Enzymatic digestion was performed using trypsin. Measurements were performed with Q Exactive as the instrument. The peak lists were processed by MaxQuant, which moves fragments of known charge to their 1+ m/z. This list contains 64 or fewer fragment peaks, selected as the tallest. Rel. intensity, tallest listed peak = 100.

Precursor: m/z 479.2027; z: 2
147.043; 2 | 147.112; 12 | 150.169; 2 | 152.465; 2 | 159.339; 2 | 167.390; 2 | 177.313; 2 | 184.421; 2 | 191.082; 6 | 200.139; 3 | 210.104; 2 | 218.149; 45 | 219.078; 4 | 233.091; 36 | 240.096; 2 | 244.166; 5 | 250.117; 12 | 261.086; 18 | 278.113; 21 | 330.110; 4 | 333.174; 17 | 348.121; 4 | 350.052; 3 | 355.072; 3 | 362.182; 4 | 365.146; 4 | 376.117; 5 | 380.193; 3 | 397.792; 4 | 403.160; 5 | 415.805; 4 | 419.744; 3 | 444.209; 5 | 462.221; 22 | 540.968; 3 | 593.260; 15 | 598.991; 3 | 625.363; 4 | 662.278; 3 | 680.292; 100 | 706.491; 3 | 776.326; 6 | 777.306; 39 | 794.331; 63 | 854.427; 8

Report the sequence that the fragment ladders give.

With m/z 479.2027 and charge 2+, the precursor has a neutral mass of 956.391 Da.

With water plus a proton (19.018) as the starting point, the y ladder from the C-terminus reads:
y1 147.112: +128.094 = K
y2 218.149: +71.037 = A
y3 333.174: +115.025 = D
y4 462.221: +129.047 = E
y5 593.260: +131.039 = M
y6 680.292: +87.032 = S
y7 794.331: +114.039 = N
The gap from the last y ion to the whole peptide (MH+) is 163.07, which corresponds to Y

b series, read from the N-terminus, starting from a proton (1.007):
b2 278.113: +277.106 = a mass that would fit N + Y
b3 365.146: +87.033 = S

The matching peptide is YNSMEDAK; 956.391 Da is its calculated mass.

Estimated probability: 99%
Annotated peaks: {"147.112": "y1+", "200.139": "y2-H2O+", "218.149": "y2+", "219.078": "internal SM", "250.117": "a2+", "261.086": "b2-NH3+", "278.113": "b2+", "333.174": "y3+", "348.121": "b3-NH3+", "365.146": "b3+", "376.117": "internal MED", "444.209": "y4-H2O+", "462.221": "y4+", "593.260": "y5+", "662.278": "y6-H2O+", "680.292": "y6+", "776.326": "y7-H2O+", "777.306": "y7-NH3+", "794.331": "y7+"}